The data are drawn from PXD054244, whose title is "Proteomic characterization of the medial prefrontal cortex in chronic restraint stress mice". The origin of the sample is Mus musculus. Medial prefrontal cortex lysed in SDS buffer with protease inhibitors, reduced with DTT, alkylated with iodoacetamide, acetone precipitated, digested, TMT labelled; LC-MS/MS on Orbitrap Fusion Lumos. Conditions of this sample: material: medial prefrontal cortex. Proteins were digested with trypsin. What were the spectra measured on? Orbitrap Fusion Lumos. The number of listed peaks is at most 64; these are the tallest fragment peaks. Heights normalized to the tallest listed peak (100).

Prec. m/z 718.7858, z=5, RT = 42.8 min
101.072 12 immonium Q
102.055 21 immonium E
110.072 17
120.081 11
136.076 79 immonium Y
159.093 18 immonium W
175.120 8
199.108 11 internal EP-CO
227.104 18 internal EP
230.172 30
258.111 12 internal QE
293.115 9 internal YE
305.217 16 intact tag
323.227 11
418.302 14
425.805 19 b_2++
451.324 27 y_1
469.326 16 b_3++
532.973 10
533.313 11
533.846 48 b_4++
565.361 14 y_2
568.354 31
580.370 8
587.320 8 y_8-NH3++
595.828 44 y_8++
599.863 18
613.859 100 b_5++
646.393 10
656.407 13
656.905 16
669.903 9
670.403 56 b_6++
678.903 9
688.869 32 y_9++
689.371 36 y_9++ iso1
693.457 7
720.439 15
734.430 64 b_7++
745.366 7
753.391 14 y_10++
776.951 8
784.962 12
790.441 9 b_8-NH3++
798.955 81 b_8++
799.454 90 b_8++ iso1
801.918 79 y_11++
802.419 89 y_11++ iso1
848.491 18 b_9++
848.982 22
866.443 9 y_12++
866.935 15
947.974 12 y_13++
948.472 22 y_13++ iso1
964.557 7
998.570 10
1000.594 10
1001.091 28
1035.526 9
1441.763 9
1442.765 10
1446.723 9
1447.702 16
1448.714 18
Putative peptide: [TMTpro]-K[TMTpro]LSEC[Carbamidomethyl]LQEVYEPEWPGRDEANK[TMTpro]
Probability correct: 99%
Calculated monoisotopic mass: 3588.8704 Da
Explained intensity: 71%
Cleavages seen: 15 of 21
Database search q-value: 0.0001
Measured neutral mass: 3588.893 Da
Stretches of unproven order: K1-L2, P15-A20